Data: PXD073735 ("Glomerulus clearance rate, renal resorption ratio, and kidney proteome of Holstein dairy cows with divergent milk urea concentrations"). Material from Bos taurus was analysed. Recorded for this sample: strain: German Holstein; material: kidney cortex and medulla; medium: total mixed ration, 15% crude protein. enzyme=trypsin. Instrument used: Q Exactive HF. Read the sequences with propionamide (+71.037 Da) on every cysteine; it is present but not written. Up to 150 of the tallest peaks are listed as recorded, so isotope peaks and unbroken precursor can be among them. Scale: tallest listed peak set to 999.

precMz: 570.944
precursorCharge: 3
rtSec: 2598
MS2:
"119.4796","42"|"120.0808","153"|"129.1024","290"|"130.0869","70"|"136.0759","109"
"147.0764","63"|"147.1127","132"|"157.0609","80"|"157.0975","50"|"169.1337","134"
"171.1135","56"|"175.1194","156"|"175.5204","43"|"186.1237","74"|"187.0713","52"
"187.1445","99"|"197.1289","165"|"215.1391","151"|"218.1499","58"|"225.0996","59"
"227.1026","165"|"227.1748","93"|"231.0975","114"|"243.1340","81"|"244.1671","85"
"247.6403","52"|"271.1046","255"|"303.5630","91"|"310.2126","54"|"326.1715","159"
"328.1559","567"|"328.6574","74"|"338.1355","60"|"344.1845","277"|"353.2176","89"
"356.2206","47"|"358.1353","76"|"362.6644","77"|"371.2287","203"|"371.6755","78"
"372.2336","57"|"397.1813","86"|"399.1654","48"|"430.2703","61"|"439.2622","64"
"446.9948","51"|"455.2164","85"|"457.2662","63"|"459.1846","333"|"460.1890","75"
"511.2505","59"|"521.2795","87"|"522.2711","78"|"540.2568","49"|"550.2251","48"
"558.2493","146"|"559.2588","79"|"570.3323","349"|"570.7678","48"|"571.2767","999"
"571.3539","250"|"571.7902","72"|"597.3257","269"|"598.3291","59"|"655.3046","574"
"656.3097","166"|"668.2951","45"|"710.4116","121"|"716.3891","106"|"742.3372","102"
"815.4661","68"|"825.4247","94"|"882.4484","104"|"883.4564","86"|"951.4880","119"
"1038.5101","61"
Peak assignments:
y2	271.1046
y3	358.1353
y4	459.1846
y5	558.2493
y6	655.3046
y6^2	328.1559
y7	742.3372
y7^2	371.6755
b3	371.2287
b5	597.3257
b6	710.4116
b7	825.4247
b8	882.4484
y7-H2O^2	362.6644
b3-H2O	353.2176
b9-H2O	951.4880
b10-H2O	1038.5101
PV-CO internal	169.1337
PV internal	197.1289
IE-CO internal	215.1391
SH internal	225.0996
EP internal	227.1026
IE internal	243.1340
PELD internal	455.2164
PVTSH internal	522.2711
y6^2+i	328.6574
b3+i	372.2336
y4+i	460.1890
b5+i	598.3291
y6+i	656.3097
b8+i	883.4564
Proposed sequence: KIEPELDGSSPVTSHD 99%
Molecular formula: C72H115N19O29; Monoisotopic mass: 1709.8108 Da; From protein: Glucose-6-phosphate isomerase (GPI, Q3ZBD7); Residues: 524-539; Species: Bos taurus; Measured neutral mass: 1709.810 Da